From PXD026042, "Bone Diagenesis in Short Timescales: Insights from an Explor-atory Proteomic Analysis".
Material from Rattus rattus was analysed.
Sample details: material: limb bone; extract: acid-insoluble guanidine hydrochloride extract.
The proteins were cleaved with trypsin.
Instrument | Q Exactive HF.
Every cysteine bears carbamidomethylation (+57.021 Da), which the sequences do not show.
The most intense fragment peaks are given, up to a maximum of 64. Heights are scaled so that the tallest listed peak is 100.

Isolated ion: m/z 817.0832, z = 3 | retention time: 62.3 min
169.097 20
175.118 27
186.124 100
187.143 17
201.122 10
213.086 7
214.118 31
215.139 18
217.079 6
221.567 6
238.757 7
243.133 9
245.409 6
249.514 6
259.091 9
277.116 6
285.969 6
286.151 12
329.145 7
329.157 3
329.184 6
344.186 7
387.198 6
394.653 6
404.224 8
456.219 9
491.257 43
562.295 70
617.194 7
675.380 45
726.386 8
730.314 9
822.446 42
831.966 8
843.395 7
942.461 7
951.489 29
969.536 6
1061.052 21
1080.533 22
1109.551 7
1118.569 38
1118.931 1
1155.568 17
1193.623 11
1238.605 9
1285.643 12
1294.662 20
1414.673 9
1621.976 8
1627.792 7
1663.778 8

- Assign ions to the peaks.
  m/z 175.118: y1
m/z 404.224: y3
m/z 491.257: y4
m/z 562.295: y5
m/z 675.380: y6
m/z 822.446: y7
m/z 951.489: y8
m/z 1080.533: y9
m/z 1193.623: y10
m/z 1294.662: y11
m/z 831.966: y14^2
m/z 1061.052: y18^2
m/z 1118.569: y19^2
m/z 214.118: b2
m/z 329.145: b3
m/z 1155.568: b10
m/z 1627.792: b14
m/z 286.151: y2-NH3
m/z 387.198: y3-NH3
m/z 329.184: y6-H2O^2
m/z 1109.551: y19-H2O^2
m/z 1238.605: b11-H2O
m/z 186.124: a2
m/z 187.143: internal TL-CO
m/z 201.122: internal VT
m/z 215.139: internal TL
m/z 243.133: internal LE
m/z 259.091: internal EE
m/z 277.116: internal EF

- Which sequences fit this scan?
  {"NVDTNQDRLVTLEEFLASTQR": 0.99}

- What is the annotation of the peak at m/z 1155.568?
  m/z 1155.568 is assigned as b10, that is, the first 10 residues (NVDTNQDRLV), charge 1+.

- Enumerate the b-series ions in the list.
  b2, b3, b10 and b14.